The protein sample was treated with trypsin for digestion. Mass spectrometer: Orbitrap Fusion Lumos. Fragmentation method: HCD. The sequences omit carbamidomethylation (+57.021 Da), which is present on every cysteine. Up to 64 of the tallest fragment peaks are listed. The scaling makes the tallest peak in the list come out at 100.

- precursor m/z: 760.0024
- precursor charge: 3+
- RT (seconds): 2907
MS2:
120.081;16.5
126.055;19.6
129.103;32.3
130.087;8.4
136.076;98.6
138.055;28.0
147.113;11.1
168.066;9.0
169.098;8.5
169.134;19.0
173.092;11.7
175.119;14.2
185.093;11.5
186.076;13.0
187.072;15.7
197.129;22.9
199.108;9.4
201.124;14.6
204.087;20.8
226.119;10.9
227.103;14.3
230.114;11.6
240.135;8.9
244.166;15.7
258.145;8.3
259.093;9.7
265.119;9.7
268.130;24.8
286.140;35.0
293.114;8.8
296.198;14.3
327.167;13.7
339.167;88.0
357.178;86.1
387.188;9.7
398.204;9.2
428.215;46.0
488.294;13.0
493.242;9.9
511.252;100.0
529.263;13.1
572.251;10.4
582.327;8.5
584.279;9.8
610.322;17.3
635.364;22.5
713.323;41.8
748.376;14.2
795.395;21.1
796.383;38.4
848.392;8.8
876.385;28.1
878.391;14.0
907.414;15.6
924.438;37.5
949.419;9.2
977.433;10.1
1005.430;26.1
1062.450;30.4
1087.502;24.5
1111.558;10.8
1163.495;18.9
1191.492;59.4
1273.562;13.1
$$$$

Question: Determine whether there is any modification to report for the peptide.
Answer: Yes, it carries deamidation on Q13.

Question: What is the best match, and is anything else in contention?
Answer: SGGRPEEYEGEYQ[Deamidated]CFARNK, very strong, 98%

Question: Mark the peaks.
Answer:
m/z 120.081: F immonium
m/z 129.103: y1-H2O
m/z 130.087: y1-NH3
m/z 136.076: Y immonium
m/z 147.113: y1
m/z 398.204: y6++
m/z 488.294: y4
m/z 584.279: b6
m/z 635.364: y5
m/z 713.323: b7
m/z 795.395: y6
m/z 848.392: a8
m/z 876.385: b8
m/z 907.414: y7-NH3
m/z 924.438: y7
m/z 977.433: a9
m/z 1005.430: b9
m/z 1062.450: b10
m/z 1087.502: y8
m/z 1163.495: a11
m/z 1191.492: b11
m/z 1273.562: y10

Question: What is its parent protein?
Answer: Neurofascin (NFASC, O94856, Homo sapiens), residues 105 to 123 (shared; other genes: 2).

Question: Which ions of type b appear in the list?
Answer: b6, b7, b8, b9, b10 and b11.